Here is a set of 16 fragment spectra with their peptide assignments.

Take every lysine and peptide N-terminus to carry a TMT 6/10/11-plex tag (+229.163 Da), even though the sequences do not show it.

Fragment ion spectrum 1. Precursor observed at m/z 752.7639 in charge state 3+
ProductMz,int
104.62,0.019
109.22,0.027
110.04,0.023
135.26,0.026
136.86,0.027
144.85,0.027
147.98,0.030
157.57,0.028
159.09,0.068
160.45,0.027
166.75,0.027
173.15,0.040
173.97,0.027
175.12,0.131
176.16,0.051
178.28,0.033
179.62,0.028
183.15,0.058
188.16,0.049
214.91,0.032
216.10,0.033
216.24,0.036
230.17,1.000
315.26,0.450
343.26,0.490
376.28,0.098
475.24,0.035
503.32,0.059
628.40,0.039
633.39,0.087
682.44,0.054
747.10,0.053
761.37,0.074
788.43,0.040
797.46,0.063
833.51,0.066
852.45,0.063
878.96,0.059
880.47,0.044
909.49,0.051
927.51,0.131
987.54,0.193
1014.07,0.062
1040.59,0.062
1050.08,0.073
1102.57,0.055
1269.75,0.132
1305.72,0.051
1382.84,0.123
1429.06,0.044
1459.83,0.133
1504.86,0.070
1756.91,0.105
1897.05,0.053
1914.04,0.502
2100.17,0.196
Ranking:
  IPIEDKDLINTANWR | 0.99
PTMs: only the fixed ones | Elemental formula: C96[13C]8H168N24[15N]2O29 | Monoisotopic mass: 2255.2680 Da | Source protein: Desmocollin 3 (DSC3, A0A8C0SKK9) | Residues the ladder does not order: P2-I3, N10-A12, N13-W14
Peak assignments: cleaved tag at 230.17, y14 at 1914.04, b1 at 343.26, a1 at 315.26, y8 at 987.54, y10 at 1459.83, b7 at 1269.75, y1 at 175.12, PIEDKD internal at 927.51, b8 at 1382.84, y6 at 761.37, immonium W at 159.09, b5 at 797.46, y12 2+ at 852.45, y9 at 1102.57, b4 at 682.44, p-NH3 3+ at 747.10, y3 at 475.24, NT internal at 216.10

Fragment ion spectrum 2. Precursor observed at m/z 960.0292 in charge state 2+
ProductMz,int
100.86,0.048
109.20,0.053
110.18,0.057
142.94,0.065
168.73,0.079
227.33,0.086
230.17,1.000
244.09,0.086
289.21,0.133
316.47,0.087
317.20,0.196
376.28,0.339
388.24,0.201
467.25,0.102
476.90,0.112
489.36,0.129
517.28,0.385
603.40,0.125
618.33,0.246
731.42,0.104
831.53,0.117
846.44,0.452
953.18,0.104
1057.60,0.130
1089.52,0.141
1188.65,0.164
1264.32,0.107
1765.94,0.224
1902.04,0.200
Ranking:
  SAETIDQDLNNLK | 0.99
PTMs: only the fixed ones | Elemental formula: C76[13C]8H141N19[15N]2O29 | Monoisotopic mass: 1918.0413 Da | Source protein: Dystonin (DST, A0A8C0N4J9) | Residues the ladder does not order: Q7-D8, L9-N10
Peak assignments: cleaved tag at 230.17, b6 at 846.44, b3 at 517.28, y1 at 376.28, b4 at 618.33, b2 at 388.24, b1 at 317.20, y8 at 1188.65, b8 at 1089.52, a1 at 289.21, y2 at 489.36, y3 at 603.40, b5 at 731.42, DQ internal at 244.09

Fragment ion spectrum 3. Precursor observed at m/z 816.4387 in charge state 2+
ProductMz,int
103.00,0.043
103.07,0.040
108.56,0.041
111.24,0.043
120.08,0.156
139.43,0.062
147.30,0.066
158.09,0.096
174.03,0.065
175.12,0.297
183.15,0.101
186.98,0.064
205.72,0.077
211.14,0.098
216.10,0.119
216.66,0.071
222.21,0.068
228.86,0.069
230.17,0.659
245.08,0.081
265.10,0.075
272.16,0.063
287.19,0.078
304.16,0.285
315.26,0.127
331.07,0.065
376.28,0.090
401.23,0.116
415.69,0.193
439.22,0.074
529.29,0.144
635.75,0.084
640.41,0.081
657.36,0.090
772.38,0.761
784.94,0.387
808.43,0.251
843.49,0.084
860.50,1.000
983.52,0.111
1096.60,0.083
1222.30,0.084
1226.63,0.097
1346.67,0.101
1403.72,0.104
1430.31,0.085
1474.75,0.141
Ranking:
  GNQQDPLLSQFR | 0.99
PTMs: only the fixed ones | Elemental formula: C68[13C]4H115N20[15N]O22 | Monoisotopic mass: 1630.8630 Da | Source protein: Gem nuclear organelle associated protein 4 (GEMIN4, A0A8P0NMA5) | Residues the ladder does not order: P6-F11
Peak assignments: y7 at 860.50, b5 at 772.38, cleaved tag at 230.17, y1 at 175.12, immonium F at 120.08, b3 at 529.29, b2 at 401.23, y1-NH3 at 158.09, b4 at 657.36, b1 at 287.19

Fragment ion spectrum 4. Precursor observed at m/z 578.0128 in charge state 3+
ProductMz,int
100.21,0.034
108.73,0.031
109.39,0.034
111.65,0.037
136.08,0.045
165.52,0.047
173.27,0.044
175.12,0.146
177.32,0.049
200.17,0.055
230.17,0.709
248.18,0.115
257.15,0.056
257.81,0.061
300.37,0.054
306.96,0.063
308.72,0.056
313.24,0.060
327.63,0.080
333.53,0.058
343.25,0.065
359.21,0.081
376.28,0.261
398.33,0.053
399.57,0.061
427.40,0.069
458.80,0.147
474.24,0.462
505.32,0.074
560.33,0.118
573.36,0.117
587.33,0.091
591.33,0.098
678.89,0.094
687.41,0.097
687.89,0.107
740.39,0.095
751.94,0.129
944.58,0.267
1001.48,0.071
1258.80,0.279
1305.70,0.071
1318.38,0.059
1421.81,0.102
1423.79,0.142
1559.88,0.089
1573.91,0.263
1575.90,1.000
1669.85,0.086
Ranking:
  EDLKPWEK | 0.99
PTMs: only the fixed ones | Elemental formula: C72[13C]12H133N14[15N]3O21 | Monoisotopic mass: 1731.0176 Da | Residues the ladder does not order: P5-W6
Peak assignments: cleaved tag at 230.17, b2 at 474.24, y6 at 1258.80, b4 at 944.58, y1 at 376.28, y5 2+ at 573.36, y7 2+ at 687.41, b7 2+ at 678.89, b3 at 587.33, b1 at 359.21, y2 at 505.32

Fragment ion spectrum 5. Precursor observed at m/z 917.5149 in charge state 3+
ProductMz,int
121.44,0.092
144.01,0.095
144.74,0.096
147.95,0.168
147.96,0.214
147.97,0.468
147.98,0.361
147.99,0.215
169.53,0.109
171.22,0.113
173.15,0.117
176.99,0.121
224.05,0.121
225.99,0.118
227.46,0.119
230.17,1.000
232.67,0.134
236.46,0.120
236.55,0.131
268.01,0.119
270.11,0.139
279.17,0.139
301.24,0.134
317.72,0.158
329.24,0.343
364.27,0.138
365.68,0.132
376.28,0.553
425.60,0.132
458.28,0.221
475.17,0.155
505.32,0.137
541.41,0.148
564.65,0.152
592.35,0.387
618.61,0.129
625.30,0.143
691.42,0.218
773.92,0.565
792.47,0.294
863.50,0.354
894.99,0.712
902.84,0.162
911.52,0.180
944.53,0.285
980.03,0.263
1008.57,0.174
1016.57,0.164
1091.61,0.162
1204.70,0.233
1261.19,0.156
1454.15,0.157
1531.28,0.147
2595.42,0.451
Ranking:
  VEEESITKGDLEVATVSEK | 0.99
PTMs: only the fixed ones | Elemental formula: C111[13C]12H207N24[15N]3O42 | Monoisotopic mass: 2749.5206 Da | Source protein: CAP-Gly domain containing linker protein 1 (CLIP1, A0A8C0PI77) | Residues the ladder does not order: E3-D10
Peak assignments: cleaved tag at 230.17, b12 2+ at 894.99, b10 2+ at 773.92, y1 at 376.28, y3 at 592.35, y6 at 863.50, b1 at 329.24, y5 at 792.47, b13 2+ at 944.53, b14 2+ at 980.03, y9 at 1204.70, b2 at 458.28, y4 at 691.42, p-H2O 3+ at 911.52, y8 at 1091.61, EEES internal at 475.17, y2 at 505.32, a1 at 301.24

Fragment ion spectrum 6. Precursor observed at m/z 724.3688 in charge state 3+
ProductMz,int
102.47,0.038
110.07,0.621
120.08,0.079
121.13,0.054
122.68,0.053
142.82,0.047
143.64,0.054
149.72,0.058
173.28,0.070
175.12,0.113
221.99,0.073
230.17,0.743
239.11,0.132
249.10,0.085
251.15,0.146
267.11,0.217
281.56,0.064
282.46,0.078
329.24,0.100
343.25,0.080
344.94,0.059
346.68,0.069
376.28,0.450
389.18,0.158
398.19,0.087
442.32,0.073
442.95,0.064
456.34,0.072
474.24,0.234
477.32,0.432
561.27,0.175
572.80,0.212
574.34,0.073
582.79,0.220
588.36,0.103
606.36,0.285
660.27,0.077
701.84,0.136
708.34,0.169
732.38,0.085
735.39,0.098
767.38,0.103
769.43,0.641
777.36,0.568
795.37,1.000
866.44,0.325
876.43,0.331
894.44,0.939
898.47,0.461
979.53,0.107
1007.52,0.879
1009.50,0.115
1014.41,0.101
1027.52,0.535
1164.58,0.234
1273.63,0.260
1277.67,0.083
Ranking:
  EDSFSVLHEEYETK | 0.99
PTMs: only the fixed ones | Elemental formula: C91[13C]8H149N19[15N]2O33 | Monoisotopic mass: 2170.0836 Da | Source protein: Golgin A4 (GOLGA4, A0A8P0PQR9) | Residues the ladder does not order: E1-D2
Peak assignments: b5 at 795.37, b6 at 894.44, b7 at 1007.52, cleaved tag at 230.17, y4 at 769.43, immonium H at 110.07, b5-H2O at 777.36, y6 at 1027.52, y5 at 898.47, y1 at 376.28, y2 at 477.32, b6-H2O at 876.43, a6 at 866.44, y3 at 606.36, b9 at 1273.63, b2 at 474.24, y7 at 1164.58, y7 2+ at 582.79, HE internal at 267.11, b8 2+ at 572.80, b3 at 561.27, b4 at 708.34, LH internal at 251.15, b10 2+ at 701.84, HE-CO internal at 239.11, y6-H2O at 1009.50, a7 at 979.53, y3-H2O at 588.36, a5 at 767.38, HE-H2O internal at 249.10, y10 2+ at 732.38, immonium F at 120.08

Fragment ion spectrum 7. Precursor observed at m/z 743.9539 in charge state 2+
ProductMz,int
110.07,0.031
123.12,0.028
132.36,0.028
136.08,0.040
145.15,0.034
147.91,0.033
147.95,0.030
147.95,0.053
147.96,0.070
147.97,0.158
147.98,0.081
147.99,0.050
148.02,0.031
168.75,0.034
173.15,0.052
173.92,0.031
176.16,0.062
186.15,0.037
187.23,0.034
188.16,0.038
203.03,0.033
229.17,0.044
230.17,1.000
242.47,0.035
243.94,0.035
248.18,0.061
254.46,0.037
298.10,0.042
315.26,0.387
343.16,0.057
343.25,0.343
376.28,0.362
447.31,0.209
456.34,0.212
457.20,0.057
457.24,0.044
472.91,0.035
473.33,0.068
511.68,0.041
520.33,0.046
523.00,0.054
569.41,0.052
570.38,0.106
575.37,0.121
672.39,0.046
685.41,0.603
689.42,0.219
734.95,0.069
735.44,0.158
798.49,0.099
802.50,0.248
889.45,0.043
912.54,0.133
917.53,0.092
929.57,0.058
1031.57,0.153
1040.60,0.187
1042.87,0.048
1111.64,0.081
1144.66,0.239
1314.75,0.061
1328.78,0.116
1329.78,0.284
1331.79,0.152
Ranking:
  ILNDINQAK | 0.99
PTMs: only the fixed ones | Elemental formula: C60[13C]8H117N15[15N]2O19 | Monoisotopic mass: 1485.8921 Da | Residues the ladder does not order: none
Peak assignments: cleaved tag at 230.17, b4 at 685.41, a1 at 315.26, y1 at 376.28, b1 at 343.25, y5 at 802.50, y8 at 1144.66, y4 at 689.42, b2 at 456.34, y2 at 447.31, b7 at 1040.60, p-NH3 2+ at 735.44, y7 at 1031.57, b6 at 912.54, y3 at 575.37, b3 at 570.38, b5 at 798.49, y6 at 917.53, b8 at 1111.64, p-H2O 2+ at 734.95, NDIN internal at 457.20, LND internal at 343.16, y4-NH3 at 672.39

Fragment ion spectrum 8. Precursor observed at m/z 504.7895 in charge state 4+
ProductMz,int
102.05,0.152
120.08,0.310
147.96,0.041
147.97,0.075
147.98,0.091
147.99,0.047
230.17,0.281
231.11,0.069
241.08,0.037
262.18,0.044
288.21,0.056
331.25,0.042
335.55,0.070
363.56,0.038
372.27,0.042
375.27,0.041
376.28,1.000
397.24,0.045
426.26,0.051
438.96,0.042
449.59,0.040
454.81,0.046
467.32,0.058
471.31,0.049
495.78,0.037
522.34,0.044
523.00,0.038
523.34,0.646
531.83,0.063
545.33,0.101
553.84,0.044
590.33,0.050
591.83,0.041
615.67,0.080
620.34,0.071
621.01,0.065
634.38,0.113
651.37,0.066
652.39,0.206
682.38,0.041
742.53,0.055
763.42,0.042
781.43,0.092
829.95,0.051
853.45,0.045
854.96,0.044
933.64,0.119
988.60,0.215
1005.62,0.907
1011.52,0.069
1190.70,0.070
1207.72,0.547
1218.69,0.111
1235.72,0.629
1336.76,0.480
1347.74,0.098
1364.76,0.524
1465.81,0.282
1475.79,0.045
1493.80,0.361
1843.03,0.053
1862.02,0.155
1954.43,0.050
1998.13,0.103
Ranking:
  KRFDTEEEFK | 0.99
PTMs: only the fixed ones | Elemental formula: C83[13C]12H149N18[15N]3O26 | Monoisotopic mass: 2015.1296 Da | Source protein: Arginine--tRNA ligase, cytoplasmic (RARS1, A0A8C0Q2E6) | Residues the ladder does not order: K1-R2, F3-D4
Peak assignments: y1 at 376.28, b4 at 1005.62, y2 at 523.34, b6 at 1235.72, a6 at 1207.72, b7 at 1364.76, a7 at 1336.76, b8 at 1493.80, immonium F at 120.08, a8 at 1465.81, cleaved tag at 230.17, b4-NH3 at 988.60, y3 at 652.39, immonium E at 102.05, y3-H2O at 634.38, b6-NH3 at 1218.69, b5-NH3 2+ at 545.33, b7-NH3 at 1347.74, y4 at 781.43, y6 at 1011.52, b8-H2O at 1475.79, y2 2+ at 262.18, b5 2+ at 553.84, b2 2+ at 372.27, y4-H2O at 763.42

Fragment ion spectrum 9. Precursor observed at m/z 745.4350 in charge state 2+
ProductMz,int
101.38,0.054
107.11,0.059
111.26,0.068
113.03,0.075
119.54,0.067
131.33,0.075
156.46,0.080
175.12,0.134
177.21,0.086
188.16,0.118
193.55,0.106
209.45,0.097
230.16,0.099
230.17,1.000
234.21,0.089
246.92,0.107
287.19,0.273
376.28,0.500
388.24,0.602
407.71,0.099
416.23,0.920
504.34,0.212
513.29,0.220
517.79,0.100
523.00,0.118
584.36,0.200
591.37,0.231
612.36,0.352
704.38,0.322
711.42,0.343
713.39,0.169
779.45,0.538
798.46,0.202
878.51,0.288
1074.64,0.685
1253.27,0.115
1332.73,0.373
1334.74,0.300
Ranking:
  GEPVVSTSQK | 0.99
PTMs: only the fixed ones | Elemental formula: C59[13C]8H114N14[15N]2O21 | Monoisotopic mass: 1488.8554 Da | Source protein: Mitochondrial import inner membrane translocase subunit Tim21 (TIMM21, A0A8C0LYU7) | Residues the ladder does not order: none
Peak assignments: cleaved tag at 230.17, b2 at 416.23, y8 at 1074.64, a2 at 388.24, y5 at 779.45, y1 at 376.28, b4 at 612.36, b5 at 711.42, y6 at 878.51, b1 at 287.19, y3 at 591.37, b3 at 513.29, y2 at 504.34, b6 at 798.46, a4 at 584.36

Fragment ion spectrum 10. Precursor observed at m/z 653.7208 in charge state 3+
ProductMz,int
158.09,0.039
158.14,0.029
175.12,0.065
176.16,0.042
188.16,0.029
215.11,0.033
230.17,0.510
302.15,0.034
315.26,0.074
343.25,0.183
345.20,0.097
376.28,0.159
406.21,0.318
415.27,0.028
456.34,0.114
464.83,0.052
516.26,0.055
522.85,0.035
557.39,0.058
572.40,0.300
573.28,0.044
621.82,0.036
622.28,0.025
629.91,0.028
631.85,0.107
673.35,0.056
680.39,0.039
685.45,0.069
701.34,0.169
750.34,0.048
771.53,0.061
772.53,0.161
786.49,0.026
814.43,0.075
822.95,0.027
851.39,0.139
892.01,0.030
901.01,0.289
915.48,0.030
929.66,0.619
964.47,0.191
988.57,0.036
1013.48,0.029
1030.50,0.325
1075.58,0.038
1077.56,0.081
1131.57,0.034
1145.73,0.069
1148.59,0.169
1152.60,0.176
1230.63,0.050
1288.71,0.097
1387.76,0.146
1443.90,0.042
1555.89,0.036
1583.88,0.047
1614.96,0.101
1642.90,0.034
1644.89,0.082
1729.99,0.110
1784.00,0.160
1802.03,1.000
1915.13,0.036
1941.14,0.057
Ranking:
  DGNGQITDKPVK | 0.99
PTMs: only the fixed ones | Elemental formula: C77[13C]12H150N19[15N]3O26 | Monoisotopic mass: 1958.1405 Da | Source protein: Desmoglein 3 (DSG2, A0A8C0SFV3) | Residues the ladder does not order: G2-N3, P10-V11
Peak assignments: y4 at 929.66, cleaved tag at 230.17, b8 at 1030.50, y3 at 572.40, b5 at 701.34, y1 at 376.28, b9 at 1387.76, y11 at 1614.96, b1 at 345.20, b6 at 814.43, y6 at 1145.73, a5 at 673.35, b3 at 516.26, b11 at 1583.88, b4 at 573.28, y9 at 1443.90, a11 at 1555.89, y5 2+ at 522.85, b7 at 915.48, b8-NH3 at 1013.48, y7 2+ at 629.91

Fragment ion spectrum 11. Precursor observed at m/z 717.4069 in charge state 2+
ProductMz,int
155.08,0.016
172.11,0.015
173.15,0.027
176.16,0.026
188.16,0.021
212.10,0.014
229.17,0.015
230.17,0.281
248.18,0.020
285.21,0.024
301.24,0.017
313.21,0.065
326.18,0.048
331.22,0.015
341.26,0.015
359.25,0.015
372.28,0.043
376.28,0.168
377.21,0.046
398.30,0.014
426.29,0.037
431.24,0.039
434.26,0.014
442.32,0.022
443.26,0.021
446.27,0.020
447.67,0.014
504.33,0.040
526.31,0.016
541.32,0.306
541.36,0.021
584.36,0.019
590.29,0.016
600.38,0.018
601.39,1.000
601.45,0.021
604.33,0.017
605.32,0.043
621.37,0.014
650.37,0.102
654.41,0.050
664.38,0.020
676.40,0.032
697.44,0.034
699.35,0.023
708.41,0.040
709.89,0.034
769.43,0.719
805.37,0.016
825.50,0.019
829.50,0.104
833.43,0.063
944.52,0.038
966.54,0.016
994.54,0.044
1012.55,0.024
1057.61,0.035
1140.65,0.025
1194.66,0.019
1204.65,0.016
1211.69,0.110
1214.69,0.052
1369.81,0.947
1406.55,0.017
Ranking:
  M[Oxidation]LDLDPQK | 0.99
PTMs: oxidation on M1 | Elemental formula: C57[13C]8H110N12[15N]2O19S | Monoisotopic mass: 1432.8001 Da | Source protein: Acetyl-CoA acetyltransferase, mitochondrial (ACAT1, A0A8C0YWR8) | Residues the ladder does not order: L4-D5
Peak assignments: y3 at 601.39, b5-CH4SO at 769.43, b3-CH4SO at 541.32, cleaved tag at 230.17, y1 at 376.28, y5 at 829.50, b5 at 833.43, b4-CH4SO at 654.41, b1 at 377.21, b7-CH4SO at 994.54, b3 at 605.32, y2 at 504.33, p-H2O 2+ at 708.41, y6 at 944.52, b2-CH4SO at 426.29, y7 at 1057.61, y3-NH3 at 584.36, y1-NH3 at 359.25

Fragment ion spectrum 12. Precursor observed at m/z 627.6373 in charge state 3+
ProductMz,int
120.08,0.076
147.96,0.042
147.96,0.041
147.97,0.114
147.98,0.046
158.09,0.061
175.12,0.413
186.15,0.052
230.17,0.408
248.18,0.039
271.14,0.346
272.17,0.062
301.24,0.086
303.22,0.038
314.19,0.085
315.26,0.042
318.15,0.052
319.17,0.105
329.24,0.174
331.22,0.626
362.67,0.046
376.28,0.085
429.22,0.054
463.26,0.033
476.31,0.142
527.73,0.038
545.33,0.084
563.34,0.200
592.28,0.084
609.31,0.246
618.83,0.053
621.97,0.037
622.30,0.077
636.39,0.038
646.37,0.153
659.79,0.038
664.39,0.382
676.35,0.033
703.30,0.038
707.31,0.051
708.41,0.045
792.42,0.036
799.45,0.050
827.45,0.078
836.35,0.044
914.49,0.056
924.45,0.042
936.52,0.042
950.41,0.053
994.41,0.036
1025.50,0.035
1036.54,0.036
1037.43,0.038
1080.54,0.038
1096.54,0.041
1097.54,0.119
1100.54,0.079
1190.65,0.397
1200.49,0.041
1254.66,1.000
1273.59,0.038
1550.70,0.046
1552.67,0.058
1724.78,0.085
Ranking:
  VFSTYSNEDYDRR | 0.99
PTMs: only the fixed ones | Elemental formula: C79[13C]4H122N21[15N]O28 | Monoisotopic mass: 1879.8903 Da | Residues the ladder does not order: N7-E8, Y10-D11
Peak assignments: y2 at 331.22, y1 at 175.12, cleaved tag at 230.17, b4 at 664.39, y4 at 609.31, b3 at 563.34, b1 at 329.24, b4-H2O at 646.37, b2 at 476.31, a1 at 301.24, y2-NH3 at 314.19, b3-H2O at 545.33, y4-NH3 at 592.28, b5 at 827.45, p-NH3 3+ iso1 at 622.30, immonium F at 120.08, y1-NH3 at 158.09, y12 at 1552.67, b6 at 914.49, y3-NH3 at 429.22, y5-NH3 at 707.31, a5 at 799.45, y5 2+ at 362.67, b11 at 1550.70, y6-NH3 at 836.35, y9-NH3 at 1200.49, y11 2+ at 703.30, y8-NH3 at 1037.43, a4 at 636.39, y10 2+ at 659.79, y8 2+ at 527.73, p-NH3 3+ at 621.97

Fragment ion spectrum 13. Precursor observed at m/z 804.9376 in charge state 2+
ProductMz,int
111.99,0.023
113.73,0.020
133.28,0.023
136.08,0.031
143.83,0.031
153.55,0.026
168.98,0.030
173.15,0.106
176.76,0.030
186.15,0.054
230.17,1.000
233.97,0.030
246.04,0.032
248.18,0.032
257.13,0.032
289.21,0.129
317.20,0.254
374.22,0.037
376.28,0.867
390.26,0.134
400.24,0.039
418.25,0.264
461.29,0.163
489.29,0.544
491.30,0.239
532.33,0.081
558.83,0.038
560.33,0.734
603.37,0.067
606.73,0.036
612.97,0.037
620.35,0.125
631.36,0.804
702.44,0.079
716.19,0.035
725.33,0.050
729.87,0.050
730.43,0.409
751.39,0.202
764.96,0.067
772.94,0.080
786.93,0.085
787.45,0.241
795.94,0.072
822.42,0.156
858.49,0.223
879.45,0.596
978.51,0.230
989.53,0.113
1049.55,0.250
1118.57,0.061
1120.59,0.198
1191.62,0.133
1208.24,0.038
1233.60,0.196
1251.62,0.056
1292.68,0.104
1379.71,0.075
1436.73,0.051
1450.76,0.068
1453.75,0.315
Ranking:
  STAAAVGAMEDK | 0.99
PTMs: only the fixed ones | Elemental formula: C62[13C]8H119N15[15N]2O23S | Monoisotopic mass: 1607.8595 Da | Source protein: Testin (TES, A0M8U6) | Residues the ladder does not order: none
Peak assignments: cleaved tag at 230.17, y1 at 376.28, b5 at 631.36, b4 at 560.33, y6 at 879.45, b3 at 489.29, b6 at 730.43, b2 at 418.25, b1 at 317.20, y8 at 1049.55, b7 at 787.45, y2 at 491.30, y7 at 978.51, b8 at 858.49, y4 at 751.39, y9 at 1120.59, b11 at 1233.60, a3 at 461.29, y5 at 822.42, a2 at 390.26, y10 at 1191.62, a1 at 289.21, y3 at 620.35, b9 at 989.53, y11 at 1292.68, a4 at 532.33, a6 at 702.44, p-H2O 2+ at 795.94, a5 at 603.37, b10 at 1118.57, b2-H2O at 400.24

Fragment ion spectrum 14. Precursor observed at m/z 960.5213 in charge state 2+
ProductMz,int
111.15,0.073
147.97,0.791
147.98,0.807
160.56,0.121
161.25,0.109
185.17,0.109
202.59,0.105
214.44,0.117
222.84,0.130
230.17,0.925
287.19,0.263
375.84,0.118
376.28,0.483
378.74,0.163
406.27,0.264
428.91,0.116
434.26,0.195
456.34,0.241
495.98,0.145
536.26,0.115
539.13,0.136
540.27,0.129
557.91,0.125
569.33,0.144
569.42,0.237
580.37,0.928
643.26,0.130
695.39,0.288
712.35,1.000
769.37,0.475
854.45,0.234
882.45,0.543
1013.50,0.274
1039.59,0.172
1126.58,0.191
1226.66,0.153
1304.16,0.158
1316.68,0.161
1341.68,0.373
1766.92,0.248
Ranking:
  GFYDGIMLVDGFK | 0.99
PTMs: only the fixed ones | Elemental formula: C85[13C]8H140N16[15N]2O23S | Monoisotopic mass: 1919.0269 Da | Source protein: Leucine--tRNA ligase, cytoplasmic (LARS1, A0A8C0QPR1) | Residues the ladder does not order: Y3-D4, G11-F12
Peak assignments: b4 at 712.35, y3 at 580.37, cleaved tag at 230.17, b6 at 882.45, y1 at 376.28, b5 at 769.37, y4 at 695.39, b7 at 1013.50, a2 at 406.27, b1 at 287.19, b2 at 434.26, b8 at 1126.58, a3 at 569.33

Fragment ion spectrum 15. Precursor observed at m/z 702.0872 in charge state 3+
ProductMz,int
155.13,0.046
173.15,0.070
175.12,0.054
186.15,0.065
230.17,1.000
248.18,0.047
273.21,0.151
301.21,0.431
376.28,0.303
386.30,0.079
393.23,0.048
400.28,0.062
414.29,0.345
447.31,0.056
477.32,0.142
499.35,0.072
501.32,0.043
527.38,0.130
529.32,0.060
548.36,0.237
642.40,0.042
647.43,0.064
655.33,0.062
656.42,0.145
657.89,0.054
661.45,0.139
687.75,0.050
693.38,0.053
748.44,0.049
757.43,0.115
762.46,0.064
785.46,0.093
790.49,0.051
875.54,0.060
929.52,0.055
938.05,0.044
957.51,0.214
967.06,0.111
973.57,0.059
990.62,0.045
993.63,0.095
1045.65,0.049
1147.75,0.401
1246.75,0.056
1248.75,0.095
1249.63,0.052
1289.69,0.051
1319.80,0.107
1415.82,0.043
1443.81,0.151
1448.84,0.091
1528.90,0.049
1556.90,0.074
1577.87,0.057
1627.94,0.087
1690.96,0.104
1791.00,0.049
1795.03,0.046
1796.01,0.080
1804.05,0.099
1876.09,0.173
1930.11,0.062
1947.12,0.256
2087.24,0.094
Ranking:
  AIIEEGDKEIATK | 0.99
PTMs: only the fixed ones | Elemental formula: C85[13C]12H165N18[15N]3O29 | Monoisotopic mass: 2103.2396 Da | Source protein: DnaJ heat shock protein family (Hsp40) member C13 (DNAJC13, A0A8C0Z3Q4) | Residues the ladder does not order: G6-D7
Peak assignments: cleaved tag at 230.17, b1 at 301.21, y6 at 1147.75, b2 at 414.29, y1 at 376.28, y3 at 548.36, b7 at 957.51, a1 at 273.21, b9 at 1443.81, b4 at 656.42, y2 at 477.32, y4 at 661.45, b3 at 527.38, y8 at 1319.80, y11 at 1690.96, y12 at 1804.05, b5 at 785.46, y9 at 1448.84, b11 at 1627.94, a2 at 386.30, b10 at 1556.90, y10 at 1577.87, a7 at 929.52, b8 2+ at 657.89, y5 at 790.49, a10 at 1528.90, a9 at 1415.82

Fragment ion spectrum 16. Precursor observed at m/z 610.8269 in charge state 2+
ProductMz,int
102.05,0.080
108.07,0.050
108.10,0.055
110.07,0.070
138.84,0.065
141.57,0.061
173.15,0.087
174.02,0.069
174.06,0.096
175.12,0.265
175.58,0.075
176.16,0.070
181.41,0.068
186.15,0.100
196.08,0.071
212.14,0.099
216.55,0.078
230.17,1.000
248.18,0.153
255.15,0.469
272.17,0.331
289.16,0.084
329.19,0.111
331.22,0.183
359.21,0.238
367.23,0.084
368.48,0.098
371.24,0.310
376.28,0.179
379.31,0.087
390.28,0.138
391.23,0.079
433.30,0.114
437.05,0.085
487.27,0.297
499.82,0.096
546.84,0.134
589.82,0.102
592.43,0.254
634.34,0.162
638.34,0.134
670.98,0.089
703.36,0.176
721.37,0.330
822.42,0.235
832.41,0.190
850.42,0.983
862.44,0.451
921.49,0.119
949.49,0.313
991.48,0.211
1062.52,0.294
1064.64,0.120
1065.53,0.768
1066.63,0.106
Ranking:
  EGAFSEVPR | 0.99
PTMs: only the fixed ones | Elemental formula: C51[13C]4H86N13[15N]O17 | Monoisotopic mass: 1219.6400 Da | Residues the ladder does not order: G2-A3
Peak assignments: cleaved tag at 230.17, b6 at 850.42, y2-NH3 at 255.15, y8 at 862.44, y2 at 272.17, b5 at 721.37, b7 at 949.49, y3 at 371.24, b3 at 487.27, y1 at 175.12, b1 at 359.21, a6 at 822.42, b6-H2O at 832.41, a1 at 331.22, b5-H2O at 703.36, b4 at 634.34, a7 at 921.49, immonium E at 102.05

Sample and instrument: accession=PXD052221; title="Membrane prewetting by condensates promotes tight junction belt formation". The sample comes from Canis lupus familiaris. Time-resolved APEX2 proximity proteomics of ZO-1 in MDCK-II cells after a calcium switch, to follow how tight junction composition changes during belt assembly. Samples are compared with the calcium-depleted state (time zero) using TMT10plex labelling. The protein sample was treated with trypsin for digestion. Spectra were acquired on Orbitrap Fusion Lumos.